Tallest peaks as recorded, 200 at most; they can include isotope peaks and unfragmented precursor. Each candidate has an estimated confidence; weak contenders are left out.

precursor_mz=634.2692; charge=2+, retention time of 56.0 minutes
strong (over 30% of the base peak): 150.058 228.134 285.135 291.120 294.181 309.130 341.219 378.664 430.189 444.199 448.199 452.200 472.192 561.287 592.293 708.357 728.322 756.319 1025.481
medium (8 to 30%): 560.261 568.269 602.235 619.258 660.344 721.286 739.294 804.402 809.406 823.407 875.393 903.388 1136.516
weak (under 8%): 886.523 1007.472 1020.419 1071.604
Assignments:
150.058: y1
291.120: b3-H2O
309.130: b3
378.664: b6++
444.199: a4
448.199: int(HYF)
452.200: b7++
472.192: b4
560.261: int(FHFQ)
602.235: b5-NH3
619.258: b5
728.322: a6
739.294: b6-NH3
756.319: b6
875.393: a7
903.388: b7
Putative peptide: GNHYFHFQSM
Chance of being right: 99%
Matched intensity: 52%
Cleavages seen: 6 of 9
Protein: Hemopexin (hpxa, A0A1S3PQV6)
Residues: 415-424
Measured neutral mass: 1266.524 Da
Termini: one end was not made by the enzyme
Order not fixed by the main ion series: G1-H3, Q8-S9

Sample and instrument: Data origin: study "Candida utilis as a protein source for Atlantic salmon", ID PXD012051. Sample from Salmo salar. Conditions of this sample: material: blood plasma. Digestion protease: trypsin. Measured on Q Exactive.